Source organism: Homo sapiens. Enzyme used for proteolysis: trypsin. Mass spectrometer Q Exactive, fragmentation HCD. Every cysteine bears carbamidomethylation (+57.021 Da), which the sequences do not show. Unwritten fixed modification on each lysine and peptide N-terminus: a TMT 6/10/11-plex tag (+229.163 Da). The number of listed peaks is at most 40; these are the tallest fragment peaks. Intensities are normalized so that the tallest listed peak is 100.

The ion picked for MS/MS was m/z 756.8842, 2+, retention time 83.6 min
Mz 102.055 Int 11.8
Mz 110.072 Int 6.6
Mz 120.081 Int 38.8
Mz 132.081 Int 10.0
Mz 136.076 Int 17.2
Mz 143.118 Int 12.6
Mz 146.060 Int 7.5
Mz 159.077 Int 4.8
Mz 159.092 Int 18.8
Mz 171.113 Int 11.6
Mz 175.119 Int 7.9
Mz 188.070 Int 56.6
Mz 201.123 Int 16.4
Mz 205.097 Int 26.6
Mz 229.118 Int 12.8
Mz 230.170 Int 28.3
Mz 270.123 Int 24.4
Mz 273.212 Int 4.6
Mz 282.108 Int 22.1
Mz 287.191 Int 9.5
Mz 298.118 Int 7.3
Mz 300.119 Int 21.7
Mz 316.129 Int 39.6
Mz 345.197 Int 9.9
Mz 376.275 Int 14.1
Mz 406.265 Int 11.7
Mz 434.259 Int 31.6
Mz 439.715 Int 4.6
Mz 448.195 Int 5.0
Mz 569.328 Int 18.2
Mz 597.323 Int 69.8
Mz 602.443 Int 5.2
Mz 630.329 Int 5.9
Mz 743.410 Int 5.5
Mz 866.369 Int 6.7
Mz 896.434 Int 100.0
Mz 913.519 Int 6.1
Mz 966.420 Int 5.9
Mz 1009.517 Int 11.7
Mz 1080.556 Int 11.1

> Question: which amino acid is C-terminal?
Tryptophan, i.e. W.

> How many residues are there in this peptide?
Residue count: 11.

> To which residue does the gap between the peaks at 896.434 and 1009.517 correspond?
Between the peaks lies a gap of 113.083, matching leucine or isoleucine (L/I), for which the residue mass is 113.084.

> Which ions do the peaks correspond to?
205.097 is y1 | 287.191 is b1 | 434.259 is b2 | 597.323 is b3 | 896.434 is b6 | 1009.517 is b7 | 1080.556 is b8 | 316.129 is y2-H2O | 406.265 is a2 | 569.328 is a3 | 143.118 is int. AV-CO | 171.113 is int. AV | 201.123 is int. DI-CO | 229.118 is int. DI | 282.108 is int. PSD-H2O | 300.119 is int. PSD | 102.055 is immonium E | 120.081 is immonium F | 136.076 is immonium Y | 159.092 is immonium W | 230.170 is tag ion

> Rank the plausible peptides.
#1 GFYPSDIAVEW, 99%